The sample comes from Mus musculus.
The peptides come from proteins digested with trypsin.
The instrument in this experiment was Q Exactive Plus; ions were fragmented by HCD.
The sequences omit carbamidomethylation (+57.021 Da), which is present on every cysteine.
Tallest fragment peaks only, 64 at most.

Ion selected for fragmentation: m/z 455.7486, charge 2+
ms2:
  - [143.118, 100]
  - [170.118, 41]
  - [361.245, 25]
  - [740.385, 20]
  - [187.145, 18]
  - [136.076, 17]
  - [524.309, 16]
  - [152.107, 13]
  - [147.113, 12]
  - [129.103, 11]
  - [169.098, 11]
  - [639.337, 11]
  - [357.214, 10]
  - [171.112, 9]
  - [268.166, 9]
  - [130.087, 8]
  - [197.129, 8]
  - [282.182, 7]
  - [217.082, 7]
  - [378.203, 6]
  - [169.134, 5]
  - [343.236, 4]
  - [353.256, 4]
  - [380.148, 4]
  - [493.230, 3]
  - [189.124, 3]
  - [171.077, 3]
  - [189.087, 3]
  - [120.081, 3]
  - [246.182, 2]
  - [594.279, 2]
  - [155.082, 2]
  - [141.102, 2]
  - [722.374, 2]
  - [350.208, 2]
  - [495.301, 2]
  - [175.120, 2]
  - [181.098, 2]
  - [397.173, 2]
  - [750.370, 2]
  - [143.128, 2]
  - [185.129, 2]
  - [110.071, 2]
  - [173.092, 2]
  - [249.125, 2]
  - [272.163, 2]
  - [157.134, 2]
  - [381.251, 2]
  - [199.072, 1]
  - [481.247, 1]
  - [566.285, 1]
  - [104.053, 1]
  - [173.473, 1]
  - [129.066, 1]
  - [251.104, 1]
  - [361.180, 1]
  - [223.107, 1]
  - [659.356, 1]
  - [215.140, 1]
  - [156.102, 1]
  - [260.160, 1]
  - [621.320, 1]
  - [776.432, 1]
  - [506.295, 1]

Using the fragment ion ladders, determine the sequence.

The uncharged mass of the precursor at m/z 455.7486 (2+) is 909.483 Da.

y series, read from the C-terminus, beginning at water plus a proton (19.018):
y1 147.113: +128.095 = K
y? 361.245: +214.132 = perhaps L/I + T (order unknown)
y? 524.309: +163.064 = Y
y? 639.337: +115.028 = D
y? 740.385: +101.048 = T
Taking the last y ion from MH+ leaves 170.10 = perhaps A + V, or G + L/I (order unknown)

Take a proton (1.007) as the start and read the b series from the N-terminus:
b2 171.112: +170.105 = perhaps A + V, or G + L/I (order unknown)
b3 272.163: +101.051 = T

Partial sequence: (170.105 Da)TDY(214.132 Da)K.

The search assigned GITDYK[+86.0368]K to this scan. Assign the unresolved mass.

GI accounts for the 170.105 gap (calc. 170.106).
K[+86.0368] accounts for the 214.132 gap (calc. 214.132).
The whole peptide comes to 909.481 Da, against 909.483 measured.

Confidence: strong, 90%
Marked peaks:
147.113  y1
361.245  y2
524.309  y3
639.337  y4
740.385  y5
171.112  b2
272.163  b3
129.103  y1-H2O
130.087  y1-NH3
343.236  y2-H2O
506.295  y3-H2O
621.320  y4-H2O
722.374  y5-H2O
143.118  a2
187.145  internal IT-CO
189.087  internal TD-CO
197.129  internal IT-H2O
199.072  internal TD-H2O
215.140  internal IT
217.082  internal TD
350.208  internal YK[+86.0368]-CO
378.203  internal YK[+86.0368]
380.148  internal TDY
493.230  internal DYK[+86.0368]
594.279  internal TDYK[+86.0368]
136.076  Imm-Y